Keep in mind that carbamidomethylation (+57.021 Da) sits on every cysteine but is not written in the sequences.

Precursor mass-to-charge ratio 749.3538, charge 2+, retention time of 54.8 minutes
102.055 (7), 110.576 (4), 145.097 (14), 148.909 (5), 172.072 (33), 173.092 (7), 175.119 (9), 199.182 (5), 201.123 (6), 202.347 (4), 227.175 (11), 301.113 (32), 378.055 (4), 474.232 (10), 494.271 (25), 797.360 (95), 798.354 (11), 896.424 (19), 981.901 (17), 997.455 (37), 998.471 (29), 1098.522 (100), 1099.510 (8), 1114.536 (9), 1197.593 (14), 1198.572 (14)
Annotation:
- y1 +R, 175.119
- y4 +GYV, 494.271
- y7 +GMD, 797.360
- y8 +V, 896.424
- y10 +TT, 1098.522
- y11 +V, 1197.593
- b2 +NG, 172.072
- b3 +E, 301.113
- internal-VT, 201.123
- imm(E), 102.055
Candidate: NGEVTTVGMDGYVR - very high, 99%
Precursor mass error: +0.1 ppm | Intensity explained: 64% | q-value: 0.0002 | Source protein: AT05261p (CG31652, Q58CJ1) | Protein positions: 276-289 | Organism: Drosophila melanogaster | Neutral mass: 1496.693 Da | Order not fixed by the main ion series: N1-G2, G8-D10, G11-V13

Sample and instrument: Species: Drosophila melanogaster. Sample conditions: strain: w1118; material: sperm from seminal vesicles; time: 7 days old; medium: cornmeal medium. The proteins underwent trypsin digestion. These spectra were measured on Q Exactive.